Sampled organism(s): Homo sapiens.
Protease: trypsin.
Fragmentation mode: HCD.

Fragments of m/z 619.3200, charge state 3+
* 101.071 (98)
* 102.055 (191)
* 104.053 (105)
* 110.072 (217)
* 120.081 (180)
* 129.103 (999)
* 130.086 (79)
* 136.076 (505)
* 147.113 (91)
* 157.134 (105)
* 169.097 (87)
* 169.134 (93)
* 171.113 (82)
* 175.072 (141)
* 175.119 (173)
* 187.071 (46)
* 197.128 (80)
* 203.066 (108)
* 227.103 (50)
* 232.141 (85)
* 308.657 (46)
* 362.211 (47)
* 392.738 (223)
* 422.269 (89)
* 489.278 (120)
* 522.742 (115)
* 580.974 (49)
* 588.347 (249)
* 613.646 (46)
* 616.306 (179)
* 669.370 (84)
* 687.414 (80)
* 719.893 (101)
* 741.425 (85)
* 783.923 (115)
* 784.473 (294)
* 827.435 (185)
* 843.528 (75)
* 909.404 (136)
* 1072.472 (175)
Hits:
  DSSQTSRFYPVVKEGR, very likely, 90%
Calculated mass: 1854.9224 Da
Protein: La-related protein 1 (LARP1, Q6PKG0)
Location: 793-808
Precursor neutral mass: 1854.938 Da
Marked peaks: 136.08 imm Y | 784.47 y7 | 588.35 y5 | 392.74 y7²⁺ | 102.06 imm E | 827.44 y14²⁺ | 120.08 imm F | 1072.47 b9 | 175.12 y1 | 175.07 a2 | 909.40 b8 | 489.28 y4 | 783.92 y13²⁺ | 203.07 b2 | 719.89 y12²⁺ | 101.07 imm Q | 169.13 internal-PV-CO | 232.14 y2 | 669.37 y11²⁺ | 687.41 y6 | 197.13 internal-PV | 580.97 y15³⁺ | 613.65 parent-NH3³⁺ | 187.07 internal-EG